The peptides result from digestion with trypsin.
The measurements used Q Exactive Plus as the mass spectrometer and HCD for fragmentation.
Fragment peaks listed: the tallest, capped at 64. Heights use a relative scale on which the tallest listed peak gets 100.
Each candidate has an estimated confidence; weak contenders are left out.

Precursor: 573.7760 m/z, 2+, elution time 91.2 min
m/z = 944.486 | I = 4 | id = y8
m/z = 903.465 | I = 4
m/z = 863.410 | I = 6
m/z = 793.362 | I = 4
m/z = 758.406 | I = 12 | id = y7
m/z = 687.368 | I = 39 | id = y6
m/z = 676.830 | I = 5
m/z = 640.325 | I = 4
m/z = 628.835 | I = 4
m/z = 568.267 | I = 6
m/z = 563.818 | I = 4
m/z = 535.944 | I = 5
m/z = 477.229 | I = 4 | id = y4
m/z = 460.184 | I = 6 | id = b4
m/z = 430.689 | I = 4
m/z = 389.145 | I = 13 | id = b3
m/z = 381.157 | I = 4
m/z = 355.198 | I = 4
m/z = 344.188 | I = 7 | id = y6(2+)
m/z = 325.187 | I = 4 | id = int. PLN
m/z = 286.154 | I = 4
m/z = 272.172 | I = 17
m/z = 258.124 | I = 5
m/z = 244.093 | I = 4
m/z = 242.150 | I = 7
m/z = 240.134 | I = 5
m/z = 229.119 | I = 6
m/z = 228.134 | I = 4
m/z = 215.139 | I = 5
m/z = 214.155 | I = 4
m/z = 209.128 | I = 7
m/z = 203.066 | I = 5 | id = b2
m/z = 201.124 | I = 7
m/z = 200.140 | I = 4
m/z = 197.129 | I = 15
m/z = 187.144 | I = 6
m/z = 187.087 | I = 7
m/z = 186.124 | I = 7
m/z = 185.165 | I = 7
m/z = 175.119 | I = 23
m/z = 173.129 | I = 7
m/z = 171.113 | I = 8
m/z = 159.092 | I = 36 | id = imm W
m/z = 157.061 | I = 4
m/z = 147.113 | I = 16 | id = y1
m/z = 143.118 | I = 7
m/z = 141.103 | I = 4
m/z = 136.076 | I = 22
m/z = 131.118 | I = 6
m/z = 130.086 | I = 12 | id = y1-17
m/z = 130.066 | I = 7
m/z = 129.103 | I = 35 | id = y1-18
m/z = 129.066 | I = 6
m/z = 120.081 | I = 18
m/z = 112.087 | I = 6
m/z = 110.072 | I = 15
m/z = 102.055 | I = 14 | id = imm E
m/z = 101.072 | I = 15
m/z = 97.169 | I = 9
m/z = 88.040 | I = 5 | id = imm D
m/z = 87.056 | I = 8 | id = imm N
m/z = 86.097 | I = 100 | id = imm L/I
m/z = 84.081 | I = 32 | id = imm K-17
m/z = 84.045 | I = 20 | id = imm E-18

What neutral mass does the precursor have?
With 1.00728 as the proton mass, (m/z − 1.00728) × 2 = 1145.537 Da.

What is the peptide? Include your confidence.
SDWAPLNESK, probability 99%

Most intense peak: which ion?
The peak at m/z 86.097 comes from imm L/I, that is, the immonium ion of leucine or isoleucine.

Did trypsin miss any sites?
No site was missed.

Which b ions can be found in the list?
b2, b3 and b4.

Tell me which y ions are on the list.
y1, y4, y6, y7 and y8.